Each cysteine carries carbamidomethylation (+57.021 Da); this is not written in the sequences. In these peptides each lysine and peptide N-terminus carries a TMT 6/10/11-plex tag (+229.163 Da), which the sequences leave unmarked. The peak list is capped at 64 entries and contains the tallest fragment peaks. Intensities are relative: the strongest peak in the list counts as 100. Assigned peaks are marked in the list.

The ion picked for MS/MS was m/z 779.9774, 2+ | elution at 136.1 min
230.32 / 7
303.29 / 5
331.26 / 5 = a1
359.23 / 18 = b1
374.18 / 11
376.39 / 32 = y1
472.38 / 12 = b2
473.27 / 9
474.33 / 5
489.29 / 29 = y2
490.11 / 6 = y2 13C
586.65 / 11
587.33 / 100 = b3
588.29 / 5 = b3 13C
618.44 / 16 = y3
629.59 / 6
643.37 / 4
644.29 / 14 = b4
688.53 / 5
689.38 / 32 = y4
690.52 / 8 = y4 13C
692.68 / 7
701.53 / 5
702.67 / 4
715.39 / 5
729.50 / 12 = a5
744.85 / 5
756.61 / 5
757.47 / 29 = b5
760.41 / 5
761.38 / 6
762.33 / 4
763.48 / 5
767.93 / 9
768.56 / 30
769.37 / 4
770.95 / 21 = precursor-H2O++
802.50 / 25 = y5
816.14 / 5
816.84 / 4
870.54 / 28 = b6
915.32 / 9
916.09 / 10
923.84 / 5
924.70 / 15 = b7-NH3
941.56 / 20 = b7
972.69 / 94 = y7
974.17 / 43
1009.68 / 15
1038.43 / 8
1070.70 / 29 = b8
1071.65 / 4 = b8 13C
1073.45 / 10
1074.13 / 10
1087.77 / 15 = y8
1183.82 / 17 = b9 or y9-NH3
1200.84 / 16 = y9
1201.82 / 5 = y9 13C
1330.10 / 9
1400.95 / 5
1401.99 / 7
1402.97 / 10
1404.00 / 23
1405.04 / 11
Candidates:
#1 ELN[Deamidated]GLLAEIK (confidence 99%)
Modified residues: deamidation on N3; Elemental formula: C65[13C]8H125N13[15N]2O21; Backbone bonds with an ion: 9 of 9; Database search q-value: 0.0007; Protein match: VWFA domain-containing protein (PAPYR_6482, A0ABQ8UMG1); Species: Paratrimastix pyriformis; Precursor neutral mass: 1557.940 Da; Residues the ladder does not order: none

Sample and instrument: Taxonomy: Paratrimastix pyriformis. Conditions of this sample: material: cells; tmt channels: differential centrifugation subcellular fractions (LOPIT). Digestion was done with trypsin. MS/MS on Orbitrap Fusion, fragmentation by CID. Fragment masses are of low resolution, good to about 0.5 m/z.